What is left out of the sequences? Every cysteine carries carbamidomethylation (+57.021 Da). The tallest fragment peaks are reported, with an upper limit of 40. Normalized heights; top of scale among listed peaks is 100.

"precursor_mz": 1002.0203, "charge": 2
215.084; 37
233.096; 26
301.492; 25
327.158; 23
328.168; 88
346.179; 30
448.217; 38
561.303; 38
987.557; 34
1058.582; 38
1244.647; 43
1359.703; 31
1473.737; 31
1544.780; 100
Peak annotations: 448.217 y3 +WDK, 561.303 y4 +L, 987.557 y8, 1058.582 y9 +A, 1244.647 y10 +W, 1359.703 y11 +D, 1473.737 y12 +N, 1544.780 y13 +A, 233.096 b2 +MT, 346.179 b3 +I, 215.084 b2-H2O, 328.168 b3-H2O
Proposed peptides:
* MTILANDWAALLELWDK (0.99)
Modified residues: none; Formula: C93H143N21O26S; Error: +1.3 ppm; Explained intensity: 92%; Protein: Spectrin alpha chain, erythrocytic 1 (Spta1, P08032); Position in protein: 449-465; Organism: Mus musculus; Residues the ladder does not order: M1-T2, A10-E13, W15-K17

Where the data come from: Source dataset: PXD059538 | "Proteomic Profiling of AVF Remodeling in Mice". organism=Mus musculus. Recorded for this sample: material: inferior vena cava tissue; time: postoperative day 7. Digested with trypsin. The data come from Q Exactive HF.